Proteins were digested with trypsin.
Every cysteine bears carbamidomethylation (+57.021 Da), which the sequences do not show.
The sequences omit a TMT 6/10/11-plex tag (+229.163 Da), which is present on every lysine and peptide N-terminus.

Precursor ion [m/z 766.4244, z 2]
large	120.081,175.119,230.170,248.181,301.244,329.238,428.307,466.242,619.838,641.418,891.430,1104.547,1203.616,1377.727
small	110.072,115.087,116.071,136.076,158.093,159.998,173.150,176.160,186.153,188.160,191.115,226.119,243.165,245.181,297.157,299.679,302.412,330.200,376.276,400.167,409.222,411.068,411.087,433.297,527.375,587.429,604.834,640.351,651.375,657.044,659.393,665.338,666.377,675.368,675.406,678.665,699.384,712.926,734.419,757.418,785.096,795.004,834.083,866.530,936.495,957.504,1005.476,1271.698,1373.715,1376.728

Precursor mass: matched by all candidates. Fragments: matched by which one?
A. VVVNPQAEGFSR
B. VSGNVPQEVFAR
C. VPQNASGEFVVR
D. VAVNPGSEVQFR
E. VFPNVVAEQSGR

A, VVVNPQAEGFSR. Tally of matched b and y ions: 12 for A, 3 for B, 3 for C, 3 for D and 3 for E.

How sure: 99%
Peak identities: F immonium = 120.08, y1-17 = 158.09, y1 = 175.12, cleaved tag = 230.17, internal PQA = 297.16, a1 = 301.24, b1 = 329.24, y3 = 409.22, b2 = 428.31, y4 = 466.24, b3 = 527.38, b4 = 641.42, parent-18^2+ = 757.42, b6 = 866.53, y8 = 891.43, y9 = 1005.48, y10 = 1104.55, y11 = 1203.62